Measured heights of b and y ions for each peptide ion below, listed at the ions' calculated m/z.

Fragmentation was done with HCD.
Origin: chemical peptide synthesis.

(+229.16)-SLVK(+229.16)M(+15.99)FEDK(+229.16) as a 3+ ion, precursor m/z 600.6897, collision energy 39
m=317.202;h=40 b1
m=376.276;h=100 y1
m=430.286;h=40 b2
m=443.810;h=40 b4²⁺
m=491.303;h=30 y2
m=529.355;h=30 b3
m=620.345;h=20 y3
m=767.414;h=20 y4

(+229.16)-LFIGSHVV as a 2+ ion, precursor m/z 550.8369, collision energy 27
m=217.155;h=5 y2
m=343.254;h=1 b1
m=354.214;h=3 y3
m=442.763;h=100 b6²⁺
m=490.323;h=1 b2
m=492.297;h=54 b7²⁺
m=603.407;h=2 b3
m=660.428;h=3 b4
m=747.460;h=17 b5
m=884.519;h=5 b6

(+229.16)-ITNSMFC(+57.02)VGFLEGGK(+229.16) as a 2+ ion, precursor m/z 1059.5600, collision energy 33
m=343.254;h=70 b1
m=376.276;h=40 y1
m=433.297;h=26 y2
m=444.302;h=35 b2
m=490.319;h=100 y3
m=558.345;h=31 b3
m=619.361;h=47 y4
m=645.377;h=46 b4
m=732.445;h=38 y5
m=776.417;h=53 b5
m=879.514;h=25 y6
m=923.486;h=44 b6
m=936.535;h=96 y7
m=1035.604;h=37 y8
m=1083.516;h=56 b7
m=1182.585;h=27 b8
m=1195.634;h=38 y9
m=1239.606;h=21 b9
m=1342.703;h=32 y10
m=1386.675;h=15 b10
m=1473.743;h=13 y11
m=1499.759;h=14 b11
m=1560.775;h=15 y12
m=1628.801;h=6 b12
m=1674.818;h=12 y13
m=1775.866;h=21 y14

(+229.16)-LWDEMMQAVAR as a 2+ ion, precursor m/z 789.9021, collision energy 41
m=175.119;h=100 y1
m=246.156;h=13 y2
m=343.254;h=78 b1
m=345.224;h=8 y3
m=416.262;h=14 y4
m=529.334;h=13 b2
m=544.320;h=16 y5
m=644.361;h=57 b3
m=675.361;h=11 y6
m=773.403;h=75 b4
m=806.401;h=28 y7
m=904.444;h=76 b5
m=935.444;h=66 y8
m=1035.484;h=27 b6
m=1050.471;h=19 y9
m=1163.543;h=14 b7
m=1234.580;h=8 b8
m=1236.550;h=33 y10

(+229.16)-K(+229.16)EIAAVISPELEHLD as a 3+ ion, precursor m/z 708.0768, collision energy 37
m=247.129;h=4 y2
m=294.218;h=3 b1²⁺
m=358.739;h=26 b2²⁺
m=384.188;h=32 y3
m=415.281;h=15 b3²⁺
m=426.709;h=2 y7²⁺
m=450.800;h=29 b4²⁺
m=470.225;h=3 y8²⁺
m=486.318;h=77 b5²⁺
m=513.230;h=5 y4
m=535.852;h=100 b6²⁺
m=592.394;h=71 b7²⁺
m=635.910;h=81 b8²⁺
m=684.437;h=2 b9²⁺
m=716.471;h=4 b2
m=748.958;h=53 b10²⁺
m=805.500;h=9 b11²⁺
m=829.555;h=4 b3
m=852.410;h=4 y7
m=870.021;h=10 b12²⁺
m=900.592;h=6 b4
m=939.442;h=3 y8
m=971.629;h=12 b5
m=1070.697;h=16 b6
m=1183.781;h=10 b7
m=1270.813;h=9 b8

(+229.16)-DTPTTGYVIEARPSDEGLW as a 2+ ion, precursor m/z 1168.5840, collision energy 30
m=205.097;h=1 y1
m=345.197;h=44 b1
m=446.245;h=43 b2
m=644.345;h=7 b4
m=745.393;h=7 b5
m=767.409;h=17 b12²⁺
m=802.414;h=5 b6
m=803.357;h=10 y7
m=859.452;h=4 b14²⁺
m=916.965;h=100 b15²⁺
m=945.965;h=2 y17²⁺
m=959.458;h=4 y8
m=965.478;h=10 b7
m=981.486;h=26 b16²⁺
m=1009.997;h=7 b17²⁺
m=1030.495;h=29 y9
m=1064.546;h=12 b8
m=1066.539;h=30 b18²⁺
m=1177.630;h=10 b9
m=1272.622;h=7 y11
m=1306.673;h=19 b10
m=1371.690;h=7 y12
m=1377.710;h=4 b11
m=1534.754;h=3 y13
m=1591.775;h=7 y14
m=1692.823;h=2 y15
m=1890.923;h=11 y17

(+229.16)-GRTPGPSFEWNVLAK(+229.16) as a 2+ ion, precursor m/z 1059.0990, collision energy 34
m=376.276;h=100 y1
m=443.293;h=25 b2
m=447.313;h=62 y2
m=544.340;h=12 b3
m=560.397;h=50 y3
m=659.465;h=12 y4
m=729.870;h=38 b11²⁺
m=773.508;h=12 y5
m=779.404;h=25 b12²⁺
m=835.946;h=25 b13²⁺
m=871.465;h=12 b14²⁺
m=959.588;h=25 y6
m=1158.610;h=12 b9

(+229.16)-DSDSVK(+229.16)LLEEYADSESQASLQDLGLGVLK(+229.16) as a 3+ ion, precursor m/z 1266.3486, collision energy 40
m=345.197;h=31 b1
m=376.276;h=100 y1
m=432.229;h=7 b2
m=489.360;h=86 y2
m=545.811;h=41 b6²⁺
m=547.256;h=78 b3
m=588.428;h=20 y3
m=602.353;h=42 b7²⁺
m=634.288;h=21 b4
m=645.450;h=89 y4
m=658.895;h=43 b8²⁺
m=723.416;h=62 b9²⁺
m=733.357;h=18 b5
m=758.534;h=30 y5
m=787.938;h=84 b10²⁺
m=815.555;h=85 y6
m=869.469;h=37 b11²⁺
m=904.988;h=25 b12²⁺
m=928.639;h=55 y7
m=962.501;h=90 b13²⁺
m=1006.017;h=19 b14²⁺
m=1043.666;h=31 y8
m=1070.539;h=28 b15²⁺
m=1090.615;h=30 b6
m=1114.055;h=20 b16²⁺
m=1171.725;h=20 y9
m=1178.084;h=16 b17²⁺
m=1203.698;h=20 b7
m=1213.602;h=8 b18²⁺
m=1257.118;h=4 b19²⁺
m=1284.809;h=9 y10
m=1316.783;h=12 b8
m=1371.841;h=12 y11
m=1435.203;h=2 b22²⁺
m=1442.878;h=7 y12
m=1445.825;h=11 b9
m=1574.868;h=8 b10
m=1576.798;h=1 b25²⁺
m=1657.969;h=2 y14
m=1737.931;h=3 b11
m=1808.968;h=2 b12
m=1923.995;h=2 b13

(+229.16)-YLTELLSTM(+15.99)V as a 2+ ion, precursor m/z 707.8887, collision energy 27
m=265.122;h=74 y2
m=366.169;h=35 y3
m=453.201;h=22 y4
m=506.318;h=4 b2
m=566.285;h=4 y5
m=607.365;h=4 b3
m=679.370;h=3 y6
m=736.408;h=27 b4
m=849.492;h=73 b5
m=962.576;h=100 b6
m=1049.608;h=44 b7
m=1150.656;h=9 b8

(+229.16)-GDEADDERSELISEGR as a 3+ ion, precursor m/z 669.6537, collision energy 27
m=175.119;h=2 y1
m=232.140;h=14 y2
m=402.219;h=3 b2
m=448.215;h=1 y4
m=523.783;h=5 y9²⁺
m=531.261;h=2 b3
m=559.252;h=3 b8²⁺
m=561.299;h=1 y5
m=588.304;h=100 y10²⁺
m=645.818;h=17 y11²⁺
m=667.289;h=5 b10²⁺
m=674.383;h=3 y6
m=717.325;h=8 b5
m=738.850;h=4 y13²⁺
m=780.373;h=3 b12²⁺
m=803.371;h=3 y14²⁺
m=832.352;h=33 b6
m=888.410;h=10 b14²⁺
m=890.458;h=1 y8
m=916.921;h=2 b15²⁺
m=961.395;h=1 b7

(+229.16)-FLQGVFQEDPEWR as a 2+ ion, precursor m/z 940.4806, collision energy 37
m=175.119;h=12 y1
m=361.198;h=37 y2
m=377.239;h=22 b1
m=490.323;h=14 b2
m=587.294;h=100 y4
m=618.381;h=13 b3
m=675.403;h=15 b4
m=702.321;h=2 y5
m=774.471;h=14 b5
m=921.540;h=6 b6
m=959.422;h=1 y7
m=1049.598;h=4 b7
m=1106.490;h=3 y8
m=1178.641;h=3 b8
m=1262.580;h=4 y10
m=1293.668;h=15 b9
m=1390.639;h=2 y11
m=1503.723;h=3 y12
m=1519.763;h=1 b11

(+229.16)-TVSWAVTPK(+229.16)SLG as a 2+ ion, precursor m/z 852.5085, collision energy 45
m=331.218;h=100 b1
m=430.286;h=54 b2
m=517.318;h=77 b3
m=633.413;h=11 y4
m=703.398;h=40 b4
m=730.466;h=66 y5
m=774.435;h=61 b5
m=831.514;h=14 y6
m=873.503;h=18 b6
m=974.551;h=6 b7
m=1001.619;h=4 y8

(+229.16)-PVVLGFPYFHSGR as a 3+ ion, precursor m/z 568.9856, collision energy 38
m=175.119;h=6 y1
m=228.619;h=10 y4²⁺
m=232.140;h=4 y2
m=302.154;h=10 y5²⁺
m=319.172;h=20 y3
m=383.685;h=7 y6²⁺
m=426.291;h=35 b2
m=432.212;h=44 y7²⁺
m=456.231;h=38 y4
m=505.746;h=2 y8²⁺
m=525.360;h=69 b3
m=603.300;h=53 y5
m=638.444;h=24 b4
m=695.465;h=100 b5
m=766.363;h=32 y6
m=842.534;h=29 b6
m=863.416;h=57 y7
m=1010.484;h=1 y8
m=1067.506;h=5 y9
m=1102.650;h=1 b8
m=1180.590;h=1 y10

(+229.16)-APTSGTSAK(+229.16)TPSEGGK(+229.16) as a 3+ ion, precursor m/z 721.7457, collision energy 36
m=301.207;h=100 b1
m=376.276;h=4 y1
m=398.260;h=1 b2
m=402.227;h=5 y6²⁺
m=433.297;h=4 y2
m=452.750;h=2 y7²⁺
m=490.319;h=23 y3
m=499.308;h=3 b3
m=586.340;h=3 b4
m=619.361;h=8 y4
m=630.372;h=34 b9²⁺
m=631.379;h=13 y8²⁺
m=643.361;h=3 b5
m=666.898;h=17 y9²⁺
m=680.895;h=52 b10²⁺
m=706.393;h=8 y5
m=710.414;h=13 y10²⁺
m=744.409;h=4 b6
m=760.938;h=4 y11²⁺
m=772.938;h=5 b12²⁺
m=789.449;h=7 y12²⁺
m=803.446;h=62 y6
m=831.441;h=3 b7
m=832.965;h=13 y13²⁺
m=837.459;h=11 b13²⁺
m=865.970;h=2 b14²⁺
m=883.488;h=5 y14²⁺
m=894.481;h=3 b15²⁺
m=902.478;h=4 b8
m=904.494;h=17 y7
m=932.015;h=94 y15²⁺